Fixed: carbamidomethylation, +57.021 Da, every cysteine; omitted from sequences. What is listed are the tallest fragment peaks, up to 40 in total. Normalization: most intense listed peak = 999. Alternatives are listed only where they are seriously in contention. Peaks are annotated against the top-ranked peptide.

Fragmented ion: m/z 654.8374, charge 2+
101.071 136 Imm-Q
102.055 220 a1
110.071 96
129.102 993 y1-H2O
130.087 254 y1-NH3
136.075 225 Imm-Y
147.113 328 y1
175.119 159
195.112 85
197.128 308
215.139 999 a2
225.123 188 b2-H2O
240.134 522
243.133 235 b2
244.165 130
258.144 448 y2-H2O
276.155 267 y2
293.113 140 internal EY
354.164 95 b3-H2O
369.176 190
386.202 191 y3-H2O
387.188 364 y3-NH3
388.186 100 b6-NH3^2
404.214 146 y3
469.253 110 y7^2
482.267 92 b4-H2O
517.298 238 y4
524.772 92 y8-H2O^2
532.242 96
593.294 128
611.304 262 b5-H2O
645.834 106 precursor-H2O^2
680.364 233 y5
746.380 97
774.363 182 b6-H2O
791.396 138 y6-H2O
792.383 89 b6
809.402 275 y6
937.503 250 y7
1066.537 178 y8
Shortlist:
1) ELEKEYLQEK | 99%
Mods: none
Elemental formula: C58H93N13O21
Calculated mass: 1307.6609 Da
Intensity explained: 81%
Cleavages seen: 8 of 9
Measured neutral mass: 1307.660 Da

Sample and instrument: Sample conditions: run type: standard. Ions fragmented via HCD. The peptides are synthetic standards.